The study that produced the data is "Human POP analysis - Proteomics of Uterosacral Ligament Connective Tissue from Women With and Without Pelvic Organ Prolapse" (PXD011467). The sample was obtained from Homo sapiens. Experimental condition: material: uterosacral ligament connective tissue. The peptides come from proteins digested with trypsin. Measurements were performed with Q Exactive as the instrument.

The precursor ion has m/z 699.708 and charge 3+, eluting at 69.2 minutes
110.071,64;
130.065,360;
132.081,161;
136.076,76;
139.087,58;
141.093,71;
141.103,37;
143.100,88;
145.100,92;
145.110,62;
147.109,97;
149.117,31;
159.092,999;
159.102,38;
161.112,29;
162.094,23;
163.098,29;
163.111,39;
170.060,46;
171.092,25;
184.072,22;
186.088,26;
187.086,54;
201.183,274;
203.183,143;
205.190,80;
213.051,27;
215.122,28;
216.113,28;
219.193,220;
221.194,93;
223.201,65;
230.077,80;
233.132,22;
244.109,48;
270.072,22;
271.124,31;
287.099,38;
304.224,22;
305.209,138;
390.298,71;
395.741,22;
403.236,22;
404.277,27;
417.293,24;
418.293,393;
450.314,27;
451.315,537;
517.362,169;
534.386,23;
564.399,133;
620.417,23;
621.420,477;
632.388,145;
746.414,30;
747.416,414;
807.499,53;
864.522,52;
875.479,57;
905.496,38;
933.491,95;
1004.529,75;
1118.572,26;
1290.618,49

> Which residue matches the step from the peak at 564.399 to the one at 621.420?
The spacing comes out at 57.021. That corresponds to glycine (G), residue mass 57.021.

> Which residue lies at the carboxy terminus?
K = lysine.

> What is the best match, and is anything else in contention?
[iTRAQ8plex]-IVDDWANDGWGLK[iTRAQ8plex] (0.99)

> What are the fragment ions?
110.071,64 [?];
130.065,360 [?];
132.081,161 [?];
136.076,76 [?];
139.087,58 [?];
141.093,71 [?];
141.103,37 [?];
143.100,88 [?];
145.100,92 [?];
145.110,62 [?];
147.109,97 [?];
149.117,31 [?];
159.092,999 [immonium W];
159.102,38 [?];
161.112,29 [?];
162.094,23 [?];
163.098,29 [?];
163.111,39 [?];
170.060,46 [?];
171.092,25 [?];
184.072,22 [?];
186.088,26 [int(AN)];
187.086,54 [?];
201.183,274 [?];
203.183,143 [?];
205.190,80 [?];
213.051,27 [?];
215.122,28 [?];
216.113,28 [int(GW-CO)];
219.193,220 [?];
221.194,93 [?];
223.201,65 [?];
230.077,80 [int(ND)];
233.132,22 [?];
244.109,48 [int(GW)];
270.072,22 [?];
271.124,31 [?];
287.099,38 [int(NDG)];
304.224,22 [?];
305.209,138 [whole tag];
390.298,71 [a1];
395.741,22 [y4-NH3²⁺];
403.236,22 [?];
404.277,27 [?];
417.293,24 [?];
418.293,393 [b1];
450.314,27 [?];
451.315,537 [y1];
517.362,169 [b2];
534.386,23 [?];
564.399,133 [y2];
620.417,23 [?];
621.420,477 [y3];
632.388,145 [b3];
746.414,30 [?];
747.416,414 [b4];
807.499,53 [y4];
864.522,52 [y5];
875.479,57 [?];
905.496,38 [a5];
933.491,95 [b5];
1004.529,75 [b6];
1118.572,26 [b7];
1290.618,49 [b9]

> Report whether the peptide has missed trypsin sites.
It has none.